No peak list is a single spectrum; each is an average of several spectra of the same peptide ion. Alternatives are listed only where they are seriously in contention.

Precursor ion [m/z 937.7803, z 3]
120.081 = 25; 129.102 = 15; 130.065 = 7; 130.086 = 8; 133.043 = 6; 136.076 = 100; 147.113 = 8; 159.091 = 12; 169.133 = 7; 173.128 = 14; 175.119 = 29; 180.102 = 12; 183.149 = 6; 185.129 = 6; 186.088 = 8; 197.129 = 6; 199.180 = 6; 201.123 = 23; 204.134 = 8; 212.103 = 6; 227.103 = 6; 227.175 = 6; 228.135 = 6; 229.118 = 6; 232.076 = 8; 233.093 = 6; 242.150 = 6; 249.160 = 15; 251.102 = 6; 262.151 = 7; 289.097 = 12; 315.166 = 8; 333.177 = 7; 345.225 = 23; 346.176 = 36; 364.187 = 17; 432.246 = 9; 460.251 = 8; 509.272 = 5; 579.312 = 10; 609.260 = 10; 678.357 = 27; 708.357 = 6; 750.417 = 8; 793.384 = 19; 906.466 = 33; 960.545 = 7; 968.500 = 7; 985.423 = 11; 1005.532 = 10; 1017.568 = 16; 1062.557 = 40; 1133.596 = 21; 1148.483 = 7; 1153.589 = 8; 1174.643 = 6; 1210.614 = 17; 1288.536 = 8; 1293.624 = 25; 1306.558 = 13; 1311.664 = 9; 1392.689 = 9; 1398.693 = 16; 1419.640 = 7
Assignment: AMMAGHSLGEYSALVC[Carbamidomethyl]AGVIDFADAVR
Conf.: 0.99
Share of listed intensity explained: 61%
Order not shown by the fragments: A1-E10, S12-A13, F22-A23, A25-V26
Peak annotations:
120.081  immonium F
133.043  immonium C(cam)
136.076  immonium Y
173.128  int(SL-CO)
175.119  y1
185.129  int(AL)
201.123  int(SL)
228.135  int(AGV)
229.118  int(ID)
232.076  int(C[Carbamidomethyl]A)
233.093  int(YS-H2O)
251.102  int(YS)
289.097  int(C[Carbamidomethyl]AG)
345.225  y3
460.251  y4
609.260  b12-H2O++
678.357  y6
793.384  y7
906.466  y8
985.423  b10
1005.532  y9
1062.557  y10
1133.596  y11
1148.483  b11
1288.536  b13-H2O
1293.624  y12
1306.558  b13
1392.689  y13
1419.640  b14

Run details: The sample comes from Escherichia coli. The fragments were produced by HCD.